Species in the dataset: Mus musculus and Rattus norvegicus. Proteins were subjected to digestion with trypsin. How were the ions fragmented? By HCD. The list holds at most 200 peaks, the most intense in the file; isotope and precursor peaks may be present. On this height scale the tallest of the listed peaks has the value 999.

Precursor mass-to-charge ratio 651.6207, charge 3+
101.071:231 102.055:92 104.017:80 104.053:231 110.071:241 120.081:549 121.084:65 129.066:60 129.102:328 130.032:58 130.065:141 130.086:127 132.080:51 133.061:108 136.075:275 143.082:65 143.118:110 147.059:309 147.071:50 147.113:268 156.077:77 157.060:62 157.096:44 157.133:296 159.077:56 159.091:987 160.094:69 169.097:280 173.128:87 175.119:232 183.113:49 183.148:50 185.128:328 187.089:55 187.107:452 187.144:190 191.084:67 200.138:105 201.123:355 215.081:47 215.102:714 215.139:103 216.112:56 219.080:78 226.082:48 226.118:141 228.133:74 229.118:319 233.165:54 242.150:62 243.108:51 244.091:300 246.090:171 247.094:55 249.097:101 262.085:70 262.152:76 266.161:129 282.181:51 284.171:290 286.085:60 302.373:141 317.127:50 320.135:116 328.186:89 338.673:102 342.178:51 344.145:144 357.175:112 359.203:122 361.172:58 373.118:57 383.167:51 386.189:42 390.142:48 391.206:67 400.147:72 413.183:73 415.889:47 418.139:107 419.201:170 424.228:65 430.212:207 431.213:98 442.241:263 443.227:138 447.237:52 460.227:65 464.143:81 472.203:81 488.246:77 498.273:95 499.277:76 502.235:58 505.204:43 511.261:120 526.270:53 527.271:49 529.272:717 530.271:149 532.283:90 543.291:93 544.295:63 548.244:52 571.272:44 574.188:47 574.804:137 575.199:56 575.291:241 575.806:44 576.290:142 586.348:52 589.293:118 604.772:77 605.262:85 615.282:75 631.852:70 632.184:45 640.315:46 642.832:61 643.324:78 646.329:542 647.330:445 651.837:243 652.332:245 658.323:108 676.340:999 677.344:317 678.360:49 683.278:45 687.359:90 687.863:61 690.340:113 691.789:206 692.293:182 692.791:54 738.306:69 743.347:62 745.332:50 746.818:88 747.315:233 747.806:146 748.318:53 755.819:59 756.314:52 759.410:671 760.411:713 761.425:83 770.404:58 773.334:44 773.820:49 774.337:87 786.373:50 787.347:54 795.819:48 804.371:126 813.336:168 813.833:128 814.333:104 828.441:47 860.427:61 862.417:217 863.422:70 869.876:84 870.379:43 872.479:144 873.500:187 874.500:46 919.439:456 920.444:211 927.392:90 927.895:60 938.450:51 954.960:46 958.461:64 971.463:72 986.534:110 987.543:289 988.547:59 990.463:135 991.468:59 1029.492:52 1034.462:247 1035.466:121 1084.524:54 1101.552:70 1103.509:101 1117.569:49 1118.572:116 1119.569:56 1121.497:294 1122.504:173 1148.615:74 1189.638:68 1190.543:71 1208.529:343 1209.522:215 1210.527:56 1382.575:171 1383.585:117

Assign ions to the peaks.
| m/z | ion |
|---|---|
| 101.071 | imm. Q |
| 110.071 | imm. H |
| 120.081 | imm. F |
| 121.084 | imm. F isotope |
| 129.102 | y(1)-H2O |
| 130.086 | y(1)-NH3 |
| 147.113 | y(1) |
| 159.077 | int(GT) |
| 159.091 | imm. W |
| 160.094 | imm. W isotope |
| 187.107 | a(2) |
| 201.123 | int(DI-CO) |
| 215.102 | b(2) |
| 229.118 | int(DI) |
| 244.091 | int(DQ) |
| 262.085 | int(C(+71.04)S) |
| 266.161 | y(2)-H2O |
| 284.171 | y(2) |
| 328.186 | b(3) |
| 338.673 | y(6)++ |
| 344.145 | int(DID) |
| 357.175 | int(IDQ) |
| 383.167 | int(SGTH) |
| 390.142 | int(QC(+71.04)S) |
| 418.139 | int(DQC(+71.04)) |
| 424.228 | y(4)-H2O |
| 442.241 | y(4) |
| 460.227 | y(8)++ |
| 464.143 | int(C(+71.04)SSD) |
| 472.203 | int(DIDQ) |
| 511.261 | y(5)-H2O |
| 529.272 | y(5) |
| 530.271 | y(5) isotope |
| 571.272 | b(5) |
| 604.772 | y(11)++ |
| 658.323 | y(6)-H2O |
| 676.340 | y(6) |
| 677.344 | y(6) isotope |
| 683.278 | y(12)-NH3++ |
| 691.789 | y(12)++ |
| 692.293 | y(12)++ isotope |
| 692.791 | y(12)++ 2nd isotope |
| 746.818 | y(13)-H2O++ |
| 747.315 | y(13)-NH3++ |
| 747.806 | y(13)-NH3++ isotope |
| 748.318 | y(13)-NH3++ 2nd isotope |
| 755.819 | y(13)++ |
| 756.314 | y(13)++ isotope |
| 813.336 | y(14)++ |
| 813.833 | y(14)++ isotope |
| 814.333 | y(14)++ 2nd isotope |
| 862.417 | y(7) |
| 863.422 | y(7) isotope |
| 869.876 | y(15)++ |
| 870.379 | y(15)++ isotope |
| 919.439 | y(8) |
| 920.444 | y(8) isotope |
| 927.392 | y(16)++ |
| 927.895 | y(16)++ isotope |
| 1034.462 | y(9) |
| 1035.466 | y(9) isotope |
| 1121.497 | y(10) |
| 1122.504 | y(10) isotope |
| 1208.529 | y(11) |
| 1209.522 | y(11) isotope |
| 1210.527 | y(11) 2nd isotope |
| 1382.575 | y(12) |
| 1383.585 | y(12) isotope |

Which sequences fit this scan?
VDIDQC(+71.04)SSDGWFSGTHK - good, 90%

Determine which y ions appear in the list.
y1, y2, y4, y5, y6, y7, y8, y9, y10, y11, y12, y13, y14, y15 and y16.